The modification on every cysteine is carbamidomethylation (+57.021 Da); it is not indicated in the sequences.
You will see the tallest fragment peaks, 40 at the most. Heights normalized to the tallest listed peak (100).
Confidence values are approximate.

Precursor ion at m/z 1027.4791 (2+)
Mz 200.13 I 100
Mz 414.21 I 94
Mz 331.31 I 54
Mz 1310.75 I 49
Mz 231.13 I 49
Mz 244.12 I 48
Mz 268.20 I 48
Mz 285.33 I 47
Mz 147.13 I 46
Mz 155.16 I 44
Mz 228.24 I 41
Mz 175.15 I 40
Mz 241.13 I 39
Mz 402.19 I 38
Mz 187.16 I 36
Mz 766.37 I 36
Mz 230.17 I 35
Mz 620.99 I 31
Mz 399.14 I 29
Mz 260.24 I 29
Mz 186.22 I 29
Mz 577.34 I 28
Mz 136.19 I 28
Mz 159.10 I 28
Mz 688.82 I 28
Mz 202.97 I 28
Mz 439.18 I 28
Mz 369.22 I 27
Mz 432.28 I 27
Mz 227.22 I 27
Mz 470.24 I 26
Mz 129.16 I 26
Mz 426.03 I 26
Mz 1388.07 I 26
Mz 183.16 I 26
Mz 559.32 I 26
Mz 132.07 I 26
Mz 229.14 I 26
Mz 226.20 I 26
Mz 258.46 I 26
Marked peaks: [(147.13, "y1"), (260.24, "y2"), (414.21, "y4"), (1310.75, "y13"), (228.24, "b2"), (285.33, "b3"), (129.16, "y1-H2O"), (268.20, "b3-NH3"), (200.13, "a2"), (159.10, "imm W")]
Plausible peptides:
* NIGWGTDQGIGGFGEEPGIK, carrying a sodium ion in place of a proton (+21.982 Da) at an undetermined site, 40%
Observed mass: 2052.944 Da

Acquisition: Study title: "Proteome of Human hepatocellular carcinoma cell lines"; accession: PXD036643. The origin of the sample is Homo sapiens. Protease used: trypsin. Fragmentation was carried out by HCD, with Q Exactive HF as the instrument. Fragment tolerance: 0.5 m/z.